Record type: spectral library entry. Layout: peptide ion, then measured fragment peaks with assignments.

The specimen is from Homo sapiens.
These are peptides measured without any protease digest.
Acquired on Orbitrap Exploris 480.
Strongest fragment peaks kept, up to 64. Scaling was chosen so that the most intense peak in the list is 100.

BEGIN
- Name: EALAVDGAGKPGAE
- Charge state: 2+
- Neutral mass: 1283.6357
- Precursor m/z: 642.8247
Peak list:
* peak 1084.56 / 6 <y12>
* peak 971.48 / 39 <y11>
* peak 900.44 / 58 <y10>
* peak 801.38 / 100 <y9>
* peak 783.36 / 7 <y9-18>
* peak 686.35 / 46 <y8>
* peak 654.32 / 6
* peak 634.31 / 11 <precursor-17(2+)>
* peak 633.79 / 9
* peak 633.35 / 8
* peak 629.33 / 9 <y7>
* peak 625.25 / 7
* peak 624.24 / 7
* peak 621.31 / 5
* peak 599.32 / 9
* peak 591.30 / 7
* peak 590.78 / 7
* peak 580.25 / 6
* peak 574.28 / 5
* peak 562.24 / 6
* peak 558.29 / 25 <y6>
* peak 540.30 / 9
* peak 539.28 / 10
* peak 528.28 / 8
* peak 526.77 / 9
* peak 526.29 / 6
* peak 501.26 / 7 <y5>
* peak 500.24 / 5
* peak 484.28 / 6 <b5>
* peak 483.24 / 6
* peak 456.28 / 6 <a5>
* peak 429.21 / 11
* peak 385.21 / 36 <b4>
* peak 373.17 / 35 <y4>
* peak 371.19 / 8
* peak 367.20 / 23 <b4-18>
* peak 365.15 / 9
* peak 357.21 / 6 <a4>
* peak 314.17 / 38 <b3>
* peak 296.16 / 27 <b3-18>
* peak 279.13 / 19
* peak 268.17 / 7
* peak 201.09 / 46 <b2>
* peak 186.12 / 21 <int GK>
* peak 185.13 / 11 <int AL>
* peak 183.08 / 9 <b2-18>
* peak 175.12 / 6
* peak 173.09 / 12 <a2>
* peak 171.11 / 5 <int AV>
* peak 155.08 / 5 <int PG>
* peak 148.06 / 6 <y1>
* peak 147.09 / 6
* peak 147.08 / 10
* peak 146.08 / 8
* peak 143.12 / 7 <int AV-28>
* peak 136.08 / 11
* peak 130.05 / 10 <y1-18>
* peak 129.10 / 33
* peak 127.04 / 5
* peak 120.08 / 11
* peak 110.07 / 9
* peak 104.07 / 6
* peak 102.06 / 12 <a1>
* peak 101.07 / 8
END
Estimated probability: 99%

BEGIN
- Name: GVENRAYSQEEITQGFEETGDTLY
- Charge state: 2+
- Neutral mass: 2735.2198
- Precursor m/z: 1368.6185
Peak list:
* peak 1938.91 / 8 <b17>
* peak 1810.84 / 15
* peak 1809.86 / 14 <b16>
* peak 1663.77 / 8
* peak 1662.79 / 8 <b15>
* peak 1605.76 / 48 <b14>
* peak 1477.70 / 33 <b13>
* peak 1376.65 / 100 <b12>
* peak 1362.60 / 8
* peak 1361.58 / 27
* peak 1360.61 / 69 <y12>
* peak 1359.63 / 21 <precursor-18(2+)>
* peak 1351.56 / 11
* peak 1348.66 / 12 <a12>
* peak 1278.59 / 35
* peak 1278.10 / 19 <b23(2+)>
* peak 1270.04 / 17
* peak 1269.59 / 23 <b23-17(2+)>
* peak 1269.10 / 10 <b23-18(2+)>
* peak 1263.56 / 40 <b11>
* peak 1261.54 / 8
* peak 1260.56 / 20 <y11+i>
* peak 1259.56 / 18 <y11>
* peak 1221.55 / 17 <b22(2+)>
* peak 1213.51 / 11
* peak 1213.04 / 22 <b22-17(2+)>
* peak 1212.53 / 9 <b22-18(2+)>
* peak 1179.51 / 12
* peak 1171.52 / 15
* peak 1171.04 / 8 <b21(2+)>
* peak 1162.51 / 11 <b21-17(2+)>
* peak 1151.14 / 8
* peak 1134.52 / 29 <b10>
* peak 1131.49 / 29 <y10>
* peak 1085.49 / 9
* peak 1066.42 / 9
* peak 1048.41 / 8
* peak 1005.48 / 23 <b9>
* peak 965.38 / 10
* peak 950.41 / 15
* peak 932.40 / 11
* peak 927.40 / 18 <y8>
* peak 877.42 / 14 <b8>
* peak 837.32 / 11
* peak 798.36 / 19 <y7>
* peak 790.39 / 47 <b7>
* peak 746.33 / 9
* peak 736.28 / 8
* peak 692.29 / 8
* peak 669.31 / 26 <y6>
* peak 627.32 / 13 <b6>
* peak 617.28 / 9
* peak 556.29 / 11 <b5>
* peak 488.24 / 11
* peak 470.23 / 9
* peak 428.95 / 33
* peak 387.19 / 10 <int GDTL>
* peak 357.14 / 8
* peak 355.07 / 11
* peak 274.10 / 10
* peak 215.14 / 9 <int IT>
* peak 204.09 / 19
* peak 143.07 / 8
* peak 138.06 / 12
END
Estimated probability: 99%